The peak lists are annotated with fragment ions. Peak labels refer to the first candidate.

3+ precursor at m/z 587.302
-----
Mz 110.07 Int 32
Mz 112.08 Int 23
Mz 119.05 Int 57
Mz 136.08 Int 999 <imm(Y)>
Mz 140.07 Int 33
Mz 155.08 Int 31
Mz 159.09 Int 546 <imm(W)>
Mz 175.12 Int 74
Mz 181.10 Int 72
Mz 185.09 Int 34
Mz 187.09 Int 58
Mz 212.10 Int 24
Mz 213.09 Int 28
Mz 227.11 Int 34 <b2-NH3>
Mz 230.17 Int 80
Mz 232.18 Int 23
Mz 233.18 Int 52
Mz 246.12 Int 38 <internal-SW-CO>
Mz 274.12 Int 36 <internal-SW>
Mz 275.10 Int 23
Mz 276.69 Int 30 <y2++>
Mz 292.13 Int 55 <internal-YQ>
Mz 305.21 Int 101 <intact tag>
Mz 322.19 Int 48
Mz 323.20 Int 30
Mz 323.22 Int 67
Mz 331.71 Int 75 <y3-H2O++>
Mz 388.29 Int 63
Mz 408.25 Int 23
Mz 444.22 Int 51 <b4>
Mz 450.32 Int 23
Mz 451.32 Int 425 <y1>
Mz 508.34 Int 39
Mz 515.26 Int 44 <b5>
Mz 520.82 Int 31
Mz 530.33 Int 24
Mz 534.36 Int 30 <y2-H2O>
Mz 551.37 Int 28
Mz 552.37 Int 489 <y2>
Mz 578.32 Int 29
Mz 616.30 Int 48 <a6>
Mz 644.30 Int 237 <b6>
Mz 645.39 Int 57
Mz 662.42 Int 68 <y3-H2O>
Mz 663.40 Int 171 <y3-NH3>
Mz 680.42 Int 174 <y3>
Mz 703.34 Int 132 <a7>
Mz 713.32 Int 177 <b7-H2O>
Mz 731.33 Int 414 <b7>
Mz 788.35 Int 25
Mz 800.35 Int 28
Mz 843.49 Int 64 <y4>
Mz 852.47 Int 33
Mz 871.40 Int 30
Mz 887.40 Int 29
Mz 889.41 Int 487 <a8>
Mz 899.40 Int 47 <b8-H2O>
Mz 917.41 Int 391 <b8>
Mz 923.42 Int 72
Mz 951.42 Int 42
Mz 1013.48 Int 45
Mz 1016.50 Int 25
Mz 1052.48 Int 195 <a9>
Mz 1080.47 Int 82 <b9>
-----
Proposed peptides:
- SRAEAESWYQTK(tmtpro): 0.99
PTMs: a TMTpro tag on K12
Molecular formula: C71[13C]7H119N19[15N]2O25
Theoretical neutral mass: 1758.8862 Da
Intensity explained: 80%
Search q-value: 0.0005

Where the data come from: Derived from Homo sapiens. Proteins were cut into peptides with trypsin. The measurements used Orbitrap Exploris 480 as the mass spectrometer and HCD for fragmentation.